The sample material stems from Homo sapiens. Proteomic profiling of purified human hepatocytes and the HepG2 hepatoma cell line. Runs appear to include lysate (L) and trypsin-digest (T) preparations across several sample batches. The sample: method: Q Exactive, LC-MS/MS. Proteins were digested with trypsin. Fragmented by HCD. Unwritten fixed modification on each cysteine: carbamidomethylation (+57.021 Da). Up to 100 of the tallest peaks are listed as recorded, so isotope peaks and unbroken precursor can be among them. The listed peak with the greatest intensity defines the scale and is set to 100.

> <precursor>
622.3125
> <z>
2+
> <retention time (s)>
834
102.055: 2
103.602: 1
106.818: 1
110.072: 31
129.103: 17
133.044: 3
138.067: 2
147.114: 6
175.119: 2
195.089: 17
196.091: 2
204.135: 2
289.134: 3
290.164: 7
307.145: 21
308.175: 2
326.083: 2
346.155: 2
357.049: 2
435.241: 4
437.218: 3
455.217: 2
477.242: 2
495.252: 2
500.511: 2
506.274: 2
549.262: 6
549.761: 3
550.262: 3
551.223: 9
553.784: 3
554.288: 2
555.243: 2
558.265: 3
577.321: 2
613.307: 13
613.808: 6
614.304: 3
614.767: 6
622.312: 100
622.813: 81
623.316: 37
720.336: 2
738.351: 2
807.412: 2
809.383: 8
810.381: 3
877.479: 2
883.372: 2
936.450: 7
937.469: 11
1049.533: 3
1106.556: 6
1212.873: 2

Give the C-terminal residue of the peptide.
Lysine, K.

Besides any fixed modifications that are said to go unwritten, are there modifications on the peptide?
No, none.

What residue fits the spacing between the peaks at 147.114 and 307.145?
A gap of 160.031 fits cysteine (C) with carbamidomethylation, residue mass 160.031.

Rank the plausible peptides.
  HGLEETAAKCK (secure, 99%)

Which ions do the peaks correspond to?
102.06 → E immonium
110.07 → H immonium
129.10 → y1-H2O+
133.04 → C(cam) immonium
147.11 → y1+
195.09 → b2+
196.09 → b2+ iso1
289.13 → y2-H2O+
290.16 → b3-H2O+
307.15 → y2+
308.18 → b3+
435.24 → y3+
437.22 → b4+
506.27 → y4+
549.26 → b10++
549.76 → b10++ iso1
550.26 → b10++ iso2
553.78 → y10++
554.29 → y10++ iso1
577.32 → y5+
613.31 → precursor-H2O++
613.81 → precursor-H2O++ iso1
614.30 → precursor-H2O++ iso2
622.31 → precursor++
622.81 → precursor++ iso1
623.32 → precursor++ iso2
720.34 → b7-H2O+
738.35 → b7+
807.41 → y7+
809.38 → b8+
810.38 → b8+ iso1
936.45 → y8+
937.47 → b9+
1049.53 → y9+
1106.56 → y10+

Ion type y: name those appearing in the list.
y1, y2, y3, y4, y5, y7, y8, y9 and y10.

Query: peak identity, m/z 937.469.
At m/z 937.469 the ion is b9+, which denotes the first 9 residues (HGLEETAAK), charge 1+.